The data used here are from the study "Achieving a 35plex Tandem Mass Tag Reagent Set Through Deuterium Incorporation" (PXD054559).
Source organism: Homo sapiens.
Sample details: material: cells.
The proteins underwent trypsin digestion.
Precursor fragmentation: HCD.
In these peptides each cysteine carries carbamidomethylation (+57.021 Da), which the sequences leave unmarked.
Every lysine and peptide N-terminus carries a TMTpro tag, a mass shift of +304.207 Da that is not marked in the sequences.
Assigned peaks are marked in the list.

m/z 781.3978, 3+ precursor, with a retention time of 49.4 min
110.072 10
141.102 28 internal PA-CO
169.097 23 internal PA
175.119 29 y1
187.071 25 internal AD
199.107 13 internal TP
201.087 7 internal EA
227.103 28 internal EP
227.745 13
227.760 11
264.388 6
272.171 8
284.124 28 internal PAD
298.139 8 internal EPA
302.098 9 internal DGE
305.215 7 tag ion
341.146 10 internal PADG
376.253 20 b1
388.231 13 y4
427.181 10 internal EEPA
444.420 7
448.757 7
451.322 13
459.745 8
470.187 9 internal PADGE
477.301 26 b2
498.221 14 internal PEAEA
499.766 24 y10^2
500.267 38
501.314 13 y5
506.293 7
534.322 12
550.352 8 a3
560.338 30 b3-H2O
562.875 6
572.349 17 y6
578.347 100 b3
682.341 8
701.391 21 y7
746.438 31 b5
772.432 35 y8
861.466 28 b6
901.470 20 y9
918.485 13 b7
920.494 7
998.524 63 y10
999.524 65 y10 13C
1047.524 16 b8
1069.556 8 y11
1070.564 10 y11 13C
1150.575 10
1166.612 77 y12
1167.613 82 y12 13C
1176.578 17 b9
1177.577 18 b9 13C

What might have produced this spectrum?
ATTPADGEEPAPEAEALAAAR
Est. probability: 0.99
Other contenders: none

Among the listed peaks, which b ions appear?
b1, b2, b3, b5, b6, b7, b8 and b9.

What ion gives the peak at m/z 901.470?
It is y9 at m/z 901.470: the last 9 residues (EAEALAAAR), charge 1+.